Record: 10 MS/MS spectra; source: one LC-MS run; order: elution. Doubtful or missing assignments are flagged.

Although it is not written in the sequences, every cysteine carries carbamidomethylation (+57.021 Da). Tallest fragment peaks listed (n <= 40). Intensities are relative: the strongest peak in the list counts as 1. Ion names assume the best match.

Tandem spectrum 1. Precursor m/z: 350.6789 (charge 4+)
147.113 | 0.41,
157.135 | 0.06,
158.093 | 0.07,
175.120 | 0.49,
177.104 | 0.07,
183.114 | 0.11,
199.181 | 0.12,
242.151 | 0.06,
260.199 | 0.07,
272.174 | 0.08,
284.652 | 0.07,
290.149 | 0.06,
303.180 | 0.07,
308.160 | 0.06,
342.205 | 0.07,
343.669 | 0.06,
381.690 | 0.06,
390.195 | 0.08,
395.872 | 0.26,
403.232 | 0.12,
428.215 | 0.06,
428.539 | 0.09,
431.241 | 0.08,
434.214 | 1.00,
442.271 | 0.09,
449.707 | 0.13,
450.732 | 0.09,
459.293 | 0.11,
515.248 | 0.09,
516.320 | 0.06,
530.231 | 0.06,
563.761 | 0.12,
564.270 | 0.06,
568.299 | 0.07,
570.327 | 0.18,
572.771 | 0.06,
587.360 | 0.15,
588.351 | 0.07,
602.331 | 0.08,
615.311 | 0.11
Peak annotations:
m/z 434.214: y10³⁺
m/z 175.120: y1
m/z 395.872: y9³⁺
m/z 403.232: y3
m/z 615.311: y5
m/z 515.248: y8²⁺
m/z 450.732: y7²⁺
m/z 158.093: y1-NH3
m/z 308.160: y5²⁺
m/z 290.149: y2
Assignment: VDREERPDIDR (very high, 99%)
Elemental formula: C56H94N20O22; Cleavages seen: 8 of 10

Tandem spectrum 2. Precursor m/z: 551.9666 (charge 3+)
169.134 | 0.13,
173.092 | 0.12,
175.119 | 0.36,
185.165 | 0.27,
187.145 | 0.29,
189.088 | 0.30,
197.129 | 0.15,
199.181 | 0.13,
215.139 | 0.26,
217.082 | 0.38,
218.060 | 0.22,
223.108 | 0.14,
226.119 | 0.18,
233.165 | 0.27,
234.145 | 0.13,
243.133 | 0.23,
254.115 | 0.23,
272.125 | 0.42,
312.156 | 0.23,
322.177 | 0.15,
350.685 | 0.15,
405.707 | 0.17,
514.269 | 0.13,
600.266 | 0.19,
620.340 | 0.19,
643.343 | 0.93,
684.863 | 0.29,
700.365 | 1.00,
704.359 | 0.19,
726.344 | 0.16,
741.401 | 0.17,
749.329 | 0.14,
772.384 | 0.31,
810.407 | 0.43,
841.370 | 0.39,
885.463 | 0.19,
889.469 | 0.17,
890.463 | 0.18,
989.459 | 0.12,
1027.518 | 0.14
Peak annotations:
m/z 684.863: y11²⁺
m/z 620.340: y10²⁺
m/z 890.463: y7
m/z 741.401: y12²⁺
m/z 1027.518: y8
m/z 234.145: y2
m/z 514.269: y8²⁺
m/z 173.092: b2
Assignment: ATLEVIHLREEESK (high, 90%)
Elemental formula: C71H120N20O25; Cleavages seen: 6 of 13

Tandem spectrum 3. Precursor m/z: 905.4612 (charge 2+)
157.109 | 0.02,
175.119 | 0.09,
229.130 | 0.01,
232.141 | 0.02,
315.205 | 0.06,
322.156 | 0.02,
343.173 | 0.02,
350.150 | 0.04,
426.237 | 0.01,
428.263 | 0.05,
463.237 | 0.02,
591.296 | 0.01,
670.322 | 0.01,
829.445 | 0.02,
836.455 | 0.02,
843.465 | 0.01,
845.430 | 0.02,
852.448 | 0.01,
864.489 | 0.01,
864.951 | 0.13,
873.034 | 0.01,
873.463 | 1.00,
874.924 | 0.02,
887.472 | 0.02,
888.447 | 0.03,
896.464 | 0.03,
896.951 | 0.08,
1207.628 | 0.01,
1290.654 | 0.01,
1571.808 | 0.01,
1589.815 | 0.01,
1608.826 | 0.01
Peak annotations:
m/z 873.463: parent-CH4SO²⁺
m/z 175.119: y1
m/z 896.951: parent-NH3²⁺
m/z 896.464: parent-H2O²⁺
m/z 157.109: y1-H2O
m/z 343.173: b3
m/z 1589.815: y14-CH4SO
m/z 229.130: y2-NH3
m/z 1571.808: b14-CH4SO
m/z 1207.628: y10
m/z 1290.654: y11-CH4SO
Assignment: RGEIM[+15.9949]MYANQQLLAR (low, 55%) / something unlisted (low, 45%)

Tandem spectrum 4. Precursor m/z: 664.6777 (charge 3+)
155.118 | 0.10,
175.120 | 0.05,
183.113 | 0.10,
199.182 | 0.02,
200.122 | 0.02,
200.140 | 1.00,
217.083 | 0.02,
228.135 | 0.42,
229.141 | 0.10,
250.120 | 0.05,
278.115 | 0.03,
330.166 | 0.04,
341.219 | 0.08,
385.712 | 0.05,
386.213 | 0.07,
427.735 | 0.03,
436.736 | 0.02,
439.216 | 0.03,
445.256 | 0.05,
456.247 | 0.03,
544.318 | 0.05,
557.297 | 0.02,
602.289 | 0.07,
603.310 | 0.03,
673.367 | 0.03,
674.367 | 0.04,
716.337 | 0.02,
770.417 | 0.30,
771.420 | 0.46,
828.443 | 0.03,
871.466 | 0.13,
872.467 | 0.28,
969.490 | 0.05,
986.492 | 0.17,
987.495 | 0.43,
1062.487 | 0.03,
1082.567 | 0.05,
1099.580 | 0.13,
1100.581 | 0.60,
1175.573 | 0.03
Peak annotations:
m/z 602.289: y5
m/z 250.120: a2
m/z 175.120: y1
m/z 278.115: b2
m/z 1062.487: y10
m/z 1175.573: y11
m/z 716.337: y6
Assignment: NYNLALKLGSTTNPSNER (high, 90%)
Elemental formula: C84H138N26O30; Cleavages seen: 6 of 17
Likely co-fragmented peptide: NILDTPEVAQAR (2+, m/z 663.85): b2 228.135, b3 341.219, y4 445.256, b4 456.247, b5 557.297, y6 673.367, y7 770.417, y8 871.466, y9 986.492, y10 1099.580

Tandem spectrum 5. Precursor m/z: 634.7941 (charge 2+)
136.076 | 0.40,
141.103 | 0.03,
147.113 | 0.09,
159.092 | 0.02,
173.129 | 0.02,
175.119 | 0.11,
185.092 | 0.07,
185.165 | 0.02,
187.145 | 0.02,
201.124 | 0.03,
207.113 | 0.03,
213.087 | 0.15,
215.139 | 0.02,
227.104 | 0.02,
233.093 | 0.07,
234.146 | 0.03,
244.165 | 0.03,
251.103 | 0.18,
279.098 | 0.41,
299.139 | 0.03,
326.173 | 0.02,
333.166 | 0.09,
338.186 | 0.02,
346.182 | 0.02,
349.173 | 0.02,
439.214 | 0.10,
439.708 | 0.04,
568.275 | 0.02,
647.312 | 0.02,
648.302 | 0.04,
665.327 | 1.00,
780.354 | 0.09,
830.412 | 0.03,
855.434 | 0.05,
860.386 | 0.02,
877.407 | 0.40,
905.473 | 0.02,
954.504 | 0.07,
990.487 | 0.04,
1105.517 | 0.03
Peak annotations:
m/z 665.327: y5
m/z 279.098: b2
m/z 877.407: y7
m/z 136.076: imm. Y
m/z 251.103: a2
m/z 213.087: internal PD
m/z 175.119: y1
m/z 780.354: y6
m/z 333.166: y5²⁺
m/z 185.092: internal PD-CO
m/z 648.302: y5-NH3
m/z 990.487: y8
m/z 1105.517: y9
m/z 227.104: internal PE
m/z 860.386: y7-NH3
m/z 326.173: internal DLP
m/z 647.312: y5-H2O
m/z 568.275: y4
m/z 338.186: y2
Assignment: YDLPDPETYR (very high, 99%)
Elemental formula: C57H81N13O20; Cleavages seen: 8 of 9

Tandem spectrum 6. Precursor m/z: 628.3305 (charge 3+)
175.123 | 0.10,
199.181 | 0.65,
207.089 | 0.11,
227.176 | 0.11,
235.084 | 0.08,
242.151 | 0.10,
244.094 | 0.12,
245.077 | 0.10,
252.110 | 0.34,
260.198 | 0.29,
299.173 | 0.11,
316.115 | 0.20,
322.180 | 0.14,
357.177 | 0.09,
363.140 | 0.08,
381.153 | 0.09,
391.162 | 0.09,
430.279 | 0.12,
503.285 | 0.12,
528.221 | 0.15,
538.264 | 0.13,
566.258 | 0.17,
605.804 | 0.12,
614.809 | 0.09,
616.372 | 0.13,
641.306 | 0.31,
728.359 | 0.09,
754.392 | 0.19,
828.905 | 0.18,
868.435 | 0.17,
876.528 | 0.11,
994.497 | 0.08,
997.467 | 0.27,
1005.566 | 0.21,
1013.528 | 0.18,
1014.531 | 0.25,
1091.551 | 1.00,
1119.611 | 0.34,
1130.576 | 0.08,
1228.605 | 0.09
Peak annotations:
m/z 1091.551: y10
m/z 199.181: a2
m/z 316.115: internal DEA
m/z 828.905: y15²⁺
m/z 430.279: y4
m/z 605.804: y11-H2O²⁺
m/z 227.176: b2
m/z 614.809: y11²⁺
m/z 1228.605: y11
m/z 994.497: y9
Assignment: LIDEALHPAYNTDVVGR (high, 90%)
Elemental formula: C83H131N23O27; Cleavages seen: 5 of 16
Likely co-fragmented peptide: HNEFILNELK (2+, m/z 628.84): b2 252.110, y2 260.198, b3 381.153, y4 503.285, b4 528.221, y5 616.372, b5 641.306, b6 754.392, b7 868.435, y7 876.528, y8 1005.566, y9 1119.611

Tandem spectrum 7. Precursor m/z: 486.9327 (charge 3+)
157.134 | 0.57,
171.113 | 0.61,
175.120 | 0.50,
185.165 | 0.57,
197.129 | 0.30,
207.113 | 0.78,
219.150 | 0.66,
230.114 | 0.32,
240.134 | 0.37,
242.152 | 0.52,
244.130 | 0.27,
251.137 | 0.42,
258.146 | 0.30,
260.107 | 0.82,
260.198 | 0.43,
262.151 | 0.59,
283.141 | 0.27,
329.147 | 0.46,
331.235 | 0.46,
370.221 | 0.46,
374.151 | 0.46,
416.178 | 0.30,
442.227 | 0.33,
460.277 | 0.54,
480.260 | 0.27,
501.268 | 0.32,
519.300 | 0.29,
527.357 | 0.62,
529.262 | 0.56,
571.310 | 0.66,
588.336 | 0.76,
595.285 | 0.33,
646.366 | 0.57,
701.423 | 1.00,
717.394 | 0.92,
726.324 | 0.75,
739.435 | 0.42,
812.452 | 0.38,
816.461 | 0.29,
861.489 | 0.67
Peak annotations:
m/z 701.423: y6
m/z 588.336: y5
m/z 571.310: y5-NH3
m/z 529.262: b5
m/z 460.277: y4
m/z 331.235: y3
m/z 329.147: internal QEA
m/z 260.198: y2
m/z 812.452: y7-NH3
m/z 501.268: a5
m/z 416.178: b4
m/z 244.130: b2
Assignment: DKDGITQLQEALK (very high, 99%)
Elemental formula: C62H107N17O23; Cleavages seen: 8 of 12

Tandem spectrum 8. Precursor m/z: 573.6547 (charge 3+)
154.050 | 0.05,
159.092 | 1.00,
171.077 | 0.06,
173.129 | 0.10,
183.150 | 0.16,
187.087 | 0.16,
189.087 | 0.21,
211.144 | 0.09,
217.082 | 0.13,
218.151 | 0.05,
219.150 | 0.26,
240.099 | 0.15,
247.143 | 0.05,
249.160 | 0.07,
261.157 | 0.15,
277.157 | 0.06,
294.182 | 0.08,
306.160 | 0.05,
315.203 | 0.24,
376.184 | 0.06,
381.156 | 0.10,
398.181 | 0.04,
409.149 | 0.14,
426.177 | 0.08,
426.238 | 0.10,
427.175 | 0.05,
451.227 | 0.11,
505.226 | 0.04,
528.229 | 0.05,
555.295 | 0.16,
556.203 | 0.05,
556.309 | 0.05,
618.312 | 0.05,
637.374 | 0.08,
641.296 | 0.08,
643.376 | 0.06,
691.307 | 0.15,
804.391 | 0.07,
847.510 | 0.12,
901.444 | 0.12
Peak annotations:
m/z 189.087: a2
m/z 217.082: b2
m/z 847.510: y7
m/z 294.182: y2
m/z 637.374: y5
m/z 643.376: y12-NH3²⁺
m/z 277.157: y2-NH3
m/z 528.229: b5-NH3
Assignment: SETVQGAAKPLPFVFK (high, 90%)
Elemental formula: C81H127N19O22; Cleavages seen: 4 of 15

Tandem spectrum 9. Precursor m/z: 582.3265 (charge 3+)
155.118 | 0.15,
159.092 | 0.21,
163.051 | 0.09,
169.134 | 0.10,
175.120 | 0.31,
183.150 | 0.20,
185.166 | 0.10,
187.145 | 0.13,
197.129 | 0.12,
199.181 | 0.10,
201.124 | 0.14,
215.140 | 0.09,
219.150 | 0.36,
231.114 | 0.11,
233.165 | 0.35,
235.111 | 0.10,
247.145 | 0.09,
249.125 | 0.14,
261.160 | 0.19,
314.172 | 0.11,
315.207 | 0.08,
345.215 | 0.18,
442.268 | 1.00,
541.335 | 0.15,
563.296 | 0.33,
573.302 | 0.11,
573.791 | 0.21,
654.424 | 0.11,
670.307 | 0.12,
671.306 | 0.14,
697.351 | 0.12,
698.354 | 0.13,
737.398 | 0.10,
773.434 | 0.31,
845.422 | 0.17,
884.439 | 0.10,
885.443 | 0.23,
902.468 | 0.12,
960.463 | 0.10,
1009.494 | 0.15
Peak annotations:
m/z 442.268: y4
m/z 219.150: a2
m/z 345.215: y3
m/z 541.335: y5
m/z 654.424: y6
m/z 960.463: b9-H2O
m/z 247.145: b2
Assignment: FVSGHTFTTLIVPPTK (high, 90%)
Elemental formula: C83H129N19O22; Cleavages seen: 5 of 15

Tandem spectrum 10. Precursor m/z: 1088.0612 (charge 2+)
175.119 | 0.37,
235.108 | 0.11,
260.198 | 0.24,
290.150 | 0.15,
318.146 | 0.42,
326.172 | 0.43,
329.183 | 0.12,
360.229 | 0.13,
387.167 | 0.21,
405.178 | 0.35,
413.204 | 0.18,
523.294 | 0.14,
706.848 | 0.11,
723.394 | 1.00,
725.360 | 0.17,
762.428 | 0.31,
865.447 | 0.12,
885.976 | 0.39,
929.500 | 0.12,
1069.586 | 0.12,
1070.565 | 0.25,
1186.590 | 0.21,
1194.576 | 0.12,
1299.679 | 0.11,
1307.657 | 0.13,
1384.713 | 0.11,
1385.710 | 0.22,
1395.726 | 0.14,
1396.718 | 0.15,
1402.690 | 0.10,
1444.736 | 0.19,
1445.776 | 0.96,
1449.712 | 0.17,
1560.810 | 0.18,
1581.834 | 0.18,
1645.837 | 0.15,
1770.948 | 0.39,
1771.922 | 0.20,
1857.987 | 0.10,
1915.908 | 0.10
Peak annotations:
m/z 723.394: y13²⁺
m/z 1445.776: y13
m/z 326.172: internal PLD
m/z 318.146: b3
m/z 885.976: y16²⁺
m/z 1770.948: y16
m/z 405.178: b4
m/z 260.198: y2
m/z 387.167: b4-H2O
m/z 1560.810: y14
m/z 413.204: internal SPLD
m/z 290.150: a3
m/z 929.500: y17²⁺
m/z 235.108: internal FS
m/z 1915.908: b18
m/z 1857.987: y17
Assignment: [+42.0106]-GAFSPLDPSSFSRPEQAVIK (high, 90%)
Elemental formula: C98H151N25O31; Cleavages seen: 5 of 19

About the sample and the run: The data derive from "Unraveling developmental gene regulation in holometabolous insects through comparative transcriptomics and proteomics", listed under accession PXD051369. The sample was obtained from Bombyx mori. Recorded for this sample: material: whole animal; time: pupa, day 3 post-pupation; stage: pupa. Proteins were digested with trypsin. The mass spectrometer used was Orbitrap Exploris 480, with HCD as the fragmentation method.